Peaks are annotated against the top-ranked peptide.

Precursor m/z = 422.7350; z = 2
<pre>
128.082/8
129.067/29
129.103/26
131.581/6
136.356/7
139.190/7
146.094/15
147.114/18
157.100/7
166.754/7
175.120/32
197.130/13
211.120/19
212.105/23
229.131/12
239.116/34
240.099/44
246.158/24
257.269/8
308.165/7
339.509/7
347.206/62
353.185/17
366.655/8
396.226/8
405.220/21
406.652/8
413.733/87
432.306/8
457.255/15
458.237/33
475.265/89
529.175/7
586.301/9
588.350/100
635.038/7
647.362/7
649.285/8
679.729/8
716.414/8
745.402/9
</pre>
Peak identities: y(1) at 175.120 | y(2) at 246.158 | y(3) at 347.206 | y(4) at 475.265 | y(5) at 588.350 | y(6) at 716.414 | y(4)-H2O at 457.255 | y(4)-NH3 at 458.237 | b(2)-H2O at 239.116 | b(2)-NH3 at 240.099 | b(3)-NH3 at 353.185 | a(2) at 229.131 | parent-H2O++ at 413.733
Suggested sequence: QQLQTAR
Match confidence: firm
PTMs: none
Molecular formula: C34H61N13O12
Monoisotopic mass: 843.4563 Da
Precursor mass error: -1.0 ppm
Bond coverage: 6 of 6
Species: Trichoplusia ni

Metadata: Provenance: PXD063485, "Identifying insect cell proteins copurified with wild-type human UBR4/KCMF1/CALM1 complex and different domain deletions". In terms of species, the sample is from Trichoplusia ni. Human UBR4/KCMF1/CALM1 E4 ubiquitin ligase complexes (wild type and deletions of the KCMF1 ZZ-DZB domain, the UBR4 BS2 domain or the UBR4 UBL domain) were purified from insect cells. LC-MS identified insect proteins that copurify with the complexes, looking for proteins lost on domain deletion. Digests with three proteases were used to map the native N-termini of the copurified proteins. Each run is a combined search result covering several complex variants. Sample conditions: strain: High Five cells; material: purified recombinant human UBR4/KCMF1/CALM1 complex with copurified insect proteins; extract: HisTrap affinity and size-exclusion purification. Proteolytic enzyme: trypsin. Instrument = Orbitrap Exploris 480; fragmentation = HCD.